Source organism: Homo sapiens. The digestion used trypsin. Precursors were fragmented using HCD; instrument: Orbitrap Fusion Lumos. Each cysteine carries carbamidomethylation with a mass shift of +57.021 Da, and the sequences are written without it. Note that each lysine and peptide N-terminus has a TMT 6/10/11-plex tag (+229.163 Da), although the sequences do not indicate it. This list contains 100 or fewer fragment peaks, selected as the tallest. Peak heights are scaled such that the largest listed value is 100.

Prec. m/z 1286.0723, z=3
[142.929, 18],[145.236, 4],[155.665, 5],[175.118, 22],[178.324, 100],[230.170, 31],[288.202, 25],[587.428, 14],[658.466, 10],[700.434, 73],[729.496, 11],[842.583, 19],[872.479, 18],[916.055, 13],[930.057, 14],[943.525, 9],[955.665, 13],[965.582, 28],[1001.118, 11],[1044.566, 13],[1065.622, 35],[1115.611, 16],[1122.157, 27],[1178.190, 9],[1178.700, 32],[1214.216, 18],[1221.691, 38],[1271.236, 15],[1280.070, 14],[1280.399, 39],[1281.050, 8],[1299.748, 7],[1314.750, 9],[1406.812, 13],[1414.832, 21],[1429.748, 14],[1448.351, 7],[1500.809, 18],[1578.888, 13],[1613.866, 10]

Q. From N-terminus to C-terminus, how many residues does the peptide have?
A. 32 residues.

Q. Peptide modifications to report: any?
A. No reportable modification.

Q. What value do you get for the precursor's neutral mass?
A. The m/z less the proton mass (1.00728), all multiplied by 3, is 3855.195 Da.

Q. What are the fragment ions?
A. 175.118 y1 +R, 288.202 y2 +L, 700.434 y6, 872.479 y8 +GD, 943.525 y9 +A, 1044.566 y10 +T, 1115.611 y11 +A, 1429.748 y14 +NSL, 1500.809 y15 +A, 1613.866 y16 +I, 1178.190 y21(2+), 1221.691 y22(2+) +S, 587.428 b1 +K, 658.466 b2 +A, 729.496 b3 +A, 842.583 b4 +I, 955.665 b5 +I, 1414.832 b10, 930.057 b12(2+) +SK, 965.582 b13(2+) +A, 1001.118 b14(2+) +A, 1065.622 b15(2+) +E, 1122.157 b16(2+) +L, 1178.700 b17(2+) +I, 1214.216 b18(2+) +A, 1271.236 b19(2+) +N, 1314.750 b20(2+) +S, 1406.812 b22(2+) +LA, 1578.888 b26(2+), 1448.351 b23-H2O(2+), 1280.070 prec-H2O(3+), 1280.399 prec-NH3(3+), 230.170 cleaved tag

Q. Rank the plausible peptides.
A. KAAIISAEGDSKAAELIANSLATAGDGLIELR, probability 99%

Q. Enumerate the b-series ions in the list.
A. b1, b2, b3, b4, b5, b10, b12, b13, b14, b15, b16, b17, b18, b19, b20, b22 and b26.

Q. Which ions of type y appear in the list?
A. y1, y2, y6, y8, y9, y10, y11, y14, y15, y16, y21 and y22.

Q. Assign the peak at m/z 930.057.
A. The ion b12(2+) accounts for m/z 930.057: the first 12 residues (KAAIISAEGDSK), charge 2+.

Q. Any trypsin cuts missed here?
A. missed=2; after K1 and K12.